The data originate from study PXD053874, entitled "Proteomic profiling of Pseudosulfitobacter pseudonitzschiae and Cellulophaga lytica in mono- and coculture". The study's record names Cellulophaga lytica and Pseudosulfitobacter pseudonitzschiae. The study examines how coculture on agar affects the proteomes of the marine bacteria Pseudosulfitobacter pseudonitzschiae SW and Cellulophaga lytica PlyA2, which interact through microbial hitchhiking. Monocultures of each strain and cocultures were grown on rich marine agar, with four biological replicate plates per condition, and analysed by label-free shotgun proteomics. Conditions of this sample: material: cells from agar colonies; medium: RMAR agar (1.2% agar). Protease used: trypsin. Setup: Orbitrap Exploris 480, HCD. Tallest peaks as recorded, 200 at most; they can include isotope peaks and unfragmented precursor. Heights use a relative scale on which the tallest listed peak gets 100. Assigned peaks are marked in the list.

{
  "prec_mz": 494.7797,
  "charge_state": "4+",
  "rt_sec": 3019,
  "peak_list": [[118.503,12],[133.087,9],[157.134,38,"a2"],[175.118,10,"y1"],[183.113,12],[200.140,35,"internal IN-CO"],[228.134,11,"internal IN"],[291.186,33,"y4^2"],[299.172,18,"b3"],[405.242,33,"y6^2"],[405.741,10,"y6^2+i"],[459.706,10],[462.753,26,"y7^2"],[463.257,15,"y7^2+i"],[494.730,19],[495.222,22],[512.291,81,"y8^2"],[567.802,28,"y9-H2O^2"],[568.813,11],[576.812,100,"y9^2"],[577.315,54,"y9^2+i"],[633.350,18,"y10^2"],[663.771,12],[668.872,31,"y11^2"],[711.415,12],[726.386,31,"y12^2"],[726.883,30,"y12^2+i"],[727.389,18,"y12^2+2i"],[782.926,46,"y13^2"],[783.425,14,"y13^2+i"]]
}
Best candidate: AINILDALEVDLDHLRR
Estimated probability: 0.99
Precursor error: +2.3 ppm
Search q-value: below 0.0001